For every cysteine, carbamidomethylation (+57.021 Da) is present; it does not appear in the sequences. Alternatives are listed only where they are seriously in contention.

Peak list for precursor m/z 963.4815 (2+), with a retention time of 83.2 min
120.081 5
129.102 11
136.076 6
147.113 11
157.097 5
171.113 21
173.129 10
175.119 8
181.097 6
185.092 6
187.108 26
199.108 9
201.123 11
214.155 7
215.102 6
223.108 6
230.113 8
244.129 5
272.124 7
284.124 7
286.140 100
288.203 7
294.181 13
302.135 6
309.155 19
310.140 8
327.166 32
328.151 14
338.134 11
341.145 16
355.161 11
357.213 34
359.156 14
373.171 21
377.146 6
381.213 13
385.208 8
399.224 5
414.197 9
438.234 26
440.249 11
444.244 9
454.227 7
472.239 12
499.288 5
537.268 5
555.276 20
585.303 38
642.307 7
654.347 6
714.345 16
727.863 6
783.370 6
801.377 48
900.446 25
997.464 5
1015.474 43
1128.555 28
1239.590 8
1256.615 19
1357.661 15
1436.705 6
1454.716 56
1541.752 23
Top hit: LGDVSPTQIDVSQ(deam)FGSFK (prob. 99%)
PTMs: deamidation on Q13
Elemental formula: C86H132N20O30
Mass error: +3.4 ppm
Share of listed intensity explained: 83%
Backbone bonds with an ion: 16 of 17
Taxon: Homo sapiens
Neutral mass: 1924.948 Da
Stretches of unproven order: L1-G2
Peak assignments: b3 = 286.14, y13 = 1454.72, y7 = 801.38, y9 = 1015.47, y5 = 585.30, a4 = 357.21, internal PTQ = 327.17, y10 = 1128.56, y4 = 438.23, internal VS = 187.11, y8 = 900.45, y14 = 1541.75, b2 = 171.11, internal PTQID = 555.28, internal PTQ-H2O = 309.16, y11 = 1256.62, y6 = 714.35, y12 = 1357.66, internal GDVS = 359.16, y3 = 381.21, y2 = 294.18, b5 = 472.24, y1 = 147.11, internal PTQI = 440.25, y1-H2O = 129.10, internal SPTQ = 414.20, a5 = 444.24, internal PT = 199.11, internal TQ = 230.11, b4 = 385.21, y11-NH3 = 1239.59, b5-H2O = 454.23, internal GDV = 272.12, internal DVS-H2O = 284.12, internal PTQIDV = 654.35, y7-H2O = 783.37, internal PT-H2O = 181.10, y13++ = 727.86, internal DVS = 302.14, y13-H2O = 1436.71, internal SP = 185.09, internal DV = 215.10, imm. F = 120.08, internal SP-CO = 157.10, y9-H2O = 997.46

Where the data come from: The sample was taken from Homo sapiens. Experimental condition: clinical group: histologically normal; time: fetal; material: brain; extract: basic reversed-phase peptide fractionation; method: basic reversed-phase fractionation, LTQ Orbitrap Elite; fraction: 22. Digestion of the proteins employed trypsin. Fragmentation type: HCD.